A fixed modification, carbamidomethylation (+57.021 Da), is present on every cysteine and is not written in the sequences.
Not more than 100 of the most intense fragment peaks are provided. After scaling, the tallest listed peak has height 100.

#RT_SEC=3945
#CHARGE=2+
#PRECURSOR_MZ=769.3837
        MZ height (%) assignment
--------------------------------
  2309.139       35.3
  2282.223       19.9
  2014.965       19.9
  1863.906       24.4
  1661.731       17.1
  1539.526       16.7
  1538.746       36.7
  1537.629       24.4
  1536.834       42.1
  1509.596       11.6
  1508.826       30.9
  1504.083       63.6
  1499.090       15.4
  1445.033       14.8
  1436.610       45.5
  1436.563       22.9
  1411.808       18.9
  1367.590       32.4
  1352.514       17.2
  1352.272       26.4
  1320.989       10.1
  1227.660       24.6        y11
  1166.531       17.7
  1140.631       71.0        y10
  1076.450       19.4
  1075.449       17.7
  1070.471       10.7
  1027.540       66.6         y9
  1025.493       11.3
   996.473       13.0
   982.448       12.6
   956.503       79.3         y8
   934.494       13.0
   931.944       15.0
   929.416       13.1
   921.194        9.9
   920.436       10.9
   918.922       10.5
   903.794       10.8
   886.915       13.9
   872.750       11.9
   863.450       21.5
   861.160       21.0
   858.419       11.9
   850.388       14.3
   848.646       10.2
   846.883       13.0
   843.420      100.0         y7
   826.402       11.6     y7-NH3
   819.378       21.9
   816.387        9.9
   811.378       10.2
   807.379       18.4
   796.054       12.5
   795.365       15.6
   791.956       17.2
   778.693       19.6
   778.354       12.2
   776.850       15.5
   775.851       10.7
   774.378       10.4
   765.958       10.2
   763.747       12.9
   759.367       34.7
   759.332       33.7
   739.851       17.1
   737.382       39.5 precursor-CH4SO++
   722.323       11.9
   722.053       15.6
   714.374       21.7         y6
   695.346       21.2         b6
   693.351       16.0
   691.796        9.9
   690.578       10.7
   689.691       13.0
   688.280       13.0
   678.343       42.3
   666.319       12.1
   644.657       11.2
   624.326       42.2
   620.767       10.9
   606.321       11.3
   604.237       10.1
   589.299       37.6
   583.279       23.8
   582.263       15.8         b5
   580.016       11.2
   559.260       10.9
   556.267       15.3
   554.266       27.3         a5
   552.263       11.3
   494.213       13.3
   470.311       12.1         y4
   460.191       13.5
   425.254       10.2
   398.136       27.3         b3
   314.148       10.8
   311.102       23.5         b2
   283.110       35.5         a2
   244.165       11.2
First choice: M[+15.9949]YSLAIEEDVPVR, probability 99%
PTMs: oxidation on M1; Formula: C67H108N16O23S; Backbone bonds with an ion: 7 of 12; Source protein: Alpha-macroglobulin receptor-binding domain-containing protein (GSONMT00018609001, A0A060YVA1); Precursor neutral mass: 1536.753 Da

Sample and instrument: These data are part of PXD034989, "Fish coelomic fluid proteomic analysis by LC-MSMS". Cleaved with trypsin. The experiment used timsTOF Pro as its mass spectrometer.